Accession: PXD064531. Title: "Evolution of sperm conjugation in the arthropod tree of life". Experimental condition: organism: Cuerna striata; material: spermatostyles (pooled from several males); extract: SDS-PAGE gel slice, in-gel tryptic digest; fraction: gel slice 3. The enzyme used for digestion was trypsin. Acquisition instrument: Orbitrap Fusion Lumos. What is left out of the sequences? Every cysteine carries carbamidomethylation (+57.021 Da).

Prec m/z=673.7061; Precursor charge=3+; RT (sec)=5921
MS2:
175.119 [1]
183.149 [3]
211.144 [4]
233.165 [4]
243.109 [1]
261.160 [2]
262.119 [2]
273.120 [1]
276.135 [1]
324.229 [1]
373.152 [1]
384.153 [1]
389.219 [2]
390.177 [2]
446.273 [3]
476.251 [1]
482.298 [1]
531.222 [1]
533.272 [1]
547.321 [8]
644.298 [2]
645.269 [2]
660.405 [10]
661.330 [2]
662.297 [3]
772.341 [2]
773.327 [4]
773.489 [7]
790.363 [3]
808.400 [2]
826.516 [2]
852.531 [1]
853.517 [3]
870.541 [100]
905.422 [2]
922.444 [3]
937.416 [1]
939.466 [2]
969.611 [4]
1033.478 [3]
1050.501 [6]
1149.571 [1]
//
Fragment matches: 175.119 y1 | 446.273 y4 | 547.321 y5 | 660.405 y6 | 773.489 y7 | 870.541 y8 | 969.611 y9 | 261.160 b2 | 389.219 b3 | 476.251 b4 | 533.272 b5 | 661.330 b6 | 808.400 b7 | 922.444 b8 | 1050.501 b9 | 1149.571 b10 | 852.531 y8-H2O | 853.517 y8-NH3 | 905.422 b8-NH3 | 1033.478 b9-NH3 | 233.165 a2 | 183.149 int. PL-CO | 211.144 int. PL | 243.109 int. NQ | 262.119 int. FN | 273.120 int. QSG | 276.135 int. FQ | 324.229 int. PLI | 390.177 int. QFN | 482.298 int. PLITG
Putative peptide: LFQSGQFNQVPLITGITR
Est. probability: 0.99
Molecular formula: C92H147N25O26
Calculated mass: 2018.0949 Da
Mass error: +0.8 ppm
Intensity explained: 88%
Source protein: Carboxylic ester hydrolase (g.39966, A0A1B6F8S3)
Residues: 322-339
Order not shown by the fragments: L1-F2, G15-T17